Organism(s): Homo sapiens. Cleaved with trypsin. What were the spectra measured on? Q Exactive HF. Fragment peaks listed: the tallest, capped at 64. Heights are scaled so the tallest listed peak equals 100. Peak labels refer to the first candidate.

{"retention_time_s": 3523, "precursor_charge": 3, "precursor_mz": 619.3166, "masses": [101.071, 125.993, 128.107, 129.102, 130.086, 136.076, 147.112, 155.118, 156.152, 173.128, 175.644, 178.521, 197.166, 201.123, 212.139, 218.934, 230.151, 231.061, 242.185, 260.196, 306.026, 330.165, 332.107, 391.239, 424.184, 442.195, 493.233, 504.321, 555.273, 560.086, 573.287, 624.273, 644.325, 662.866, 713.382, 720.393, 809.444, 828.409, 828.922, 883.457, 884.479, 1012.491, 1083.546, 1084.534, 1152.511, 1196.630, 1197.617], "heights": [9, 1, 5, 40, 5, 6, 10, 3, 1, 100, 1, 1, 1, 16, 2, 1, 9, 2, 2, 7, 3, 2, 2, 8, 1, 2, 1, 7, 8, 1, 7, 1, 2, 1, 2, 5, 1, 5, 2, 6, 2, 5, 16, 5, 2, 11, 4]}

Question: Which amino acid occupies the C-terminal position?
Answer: Lysine, K.

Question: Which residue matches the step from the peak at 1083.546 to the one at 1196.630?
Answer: It works out to 113.084, which fits leucine or isoleucine (L/I) (residue mass 113.084).

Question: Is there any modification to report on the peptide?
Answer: No modification to report.

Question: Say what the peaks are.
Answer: y1-H2O = 129.102; y1-NH3 = 130.086; imm(Y) = 136.076; y1 = 147.112; a2 = 173.128; b2 = 201.123; internal TK-H2O = 212.139; internal TK = 230.151; internal DD = 231.061; y2-H2O = 242.185; y2 = 260.196; internal TDL = 330.165; internal DDT = 332.107; y3 = 391.239; y4 = 504.321; y11²⁺ = 662.866; y12²⁺ = 713.382; y6 = 720.393; y14²⁺ = 828.409; y7 = 883.457; y8 = 1012.491; y9 = 1083.546; y10 = 1196.630

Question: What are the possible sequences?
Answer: TVDDTKLAEYTDLMLK
Conf.: 99%

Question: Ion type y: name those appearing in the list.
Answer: y1, y2, y3, y4, y6, y7, y8, y9, y10, y11, y12 and y14.

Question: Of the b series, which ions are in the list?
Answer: b2.

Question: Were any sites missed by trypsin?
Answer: After K6; 1 in total.